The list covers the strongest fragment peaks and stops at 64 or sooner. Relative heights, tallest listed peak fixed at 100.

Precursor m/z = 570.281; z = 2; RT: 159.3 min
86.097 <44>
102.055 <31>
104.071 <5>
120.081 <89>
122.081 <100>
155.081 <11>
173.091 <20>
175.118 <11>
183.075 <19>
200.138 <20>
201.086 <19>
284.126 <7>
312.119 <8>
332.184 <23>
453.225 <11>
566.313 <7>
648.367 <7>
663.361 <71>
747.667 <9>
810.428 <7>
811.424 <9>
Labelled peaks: 175.118 [y1], 453.225 [y3], 566.313 [y4], 663.361 [y5], 332.184 [y5++], 810.428 [y6], 201.086 [b2], 183.075 [b2-H2O], 312.119 [b3-H2O], 102.055 [a1], 173.091 [a2], 86.097 [imm L/I], 120.081 [imm F]
Peptide matches:
#1 EAEFPLFMR, 99%
Elemental formula: C53H78N12O14S
Monoisotopic mass: 1138.5481 Da
Intensity explained: 68%
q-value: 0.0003
Observed mass: 1138.547 Da

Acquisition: Recorded for this sample: organism: marine phytoplankton community (marine metagenome); material: seawater particulate biomass on GFF filter; setting: coastal Antarctic surface ocean, shipboard incubation. The enzyme used for digestion was trypsin. Instrument of acquisition: Orbitrap Fusion.